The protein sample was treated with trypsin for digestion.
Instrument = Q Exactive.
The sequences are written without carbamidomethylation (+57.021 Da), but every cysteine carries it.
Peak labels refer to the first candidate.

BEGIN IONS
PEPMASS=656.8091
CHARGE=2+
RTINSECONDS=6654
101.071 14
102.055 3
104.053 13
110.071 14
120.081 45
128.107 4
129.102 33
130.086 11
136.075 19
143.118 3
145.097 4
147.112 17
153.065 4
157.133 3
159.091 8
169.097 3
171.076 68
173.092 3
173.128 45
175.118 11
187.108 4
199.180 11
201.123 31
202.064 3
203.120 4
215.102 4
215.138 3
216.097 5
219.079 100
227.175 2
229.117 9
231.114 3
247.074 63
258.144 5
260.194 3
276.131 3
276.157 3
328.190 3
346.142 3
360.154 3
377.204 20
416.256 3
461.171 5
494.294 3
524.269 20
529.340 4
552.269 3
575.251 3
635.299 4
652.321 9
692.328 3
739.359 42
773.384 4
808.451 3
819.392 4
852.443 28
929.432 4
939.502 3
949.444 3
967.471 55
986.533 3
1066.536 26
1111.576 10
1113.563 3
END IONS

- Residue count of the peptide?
  It has 11 residues.

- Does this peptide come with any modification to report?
  None to report.

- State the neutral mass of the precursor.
  Mass (neutral) 1311.604 Da, computed as (m/z − 1.00728) × 2.

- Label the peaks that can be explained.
  147.112 is y1, 276.157 is y2, 377.204 is y3, 524.269 is y4, 652.321 is y5, 739.359 is y6, 852.443 is y7, 967.471 is y8, 1066.536 is y9, 247.074 is b2, 346.142 is b3, 461.171 is b4, 129.102 is y1-H2O, 130.086 is y1-NH3, 258.144 is y2-H2O, 635.299 is y5-NH3, 219.079 is a2, 173.128 is int. LS-CO, 187.108 is int. VD-CO, 201.123 is int. LS, 203.120 is int. MV-CO, 215.102 is int. VD, 216.097 is int. SQ, 229.117 is int. DL, 231.114 is int. MV, 276.131 is int. QF, 101.071 is Imm-Q, 102.055 is Imm-E, 104.053 is Imm-M, 120.081 is Imm-F

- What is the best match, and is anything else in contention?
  {"DMVDLSQFTEK": 0.99}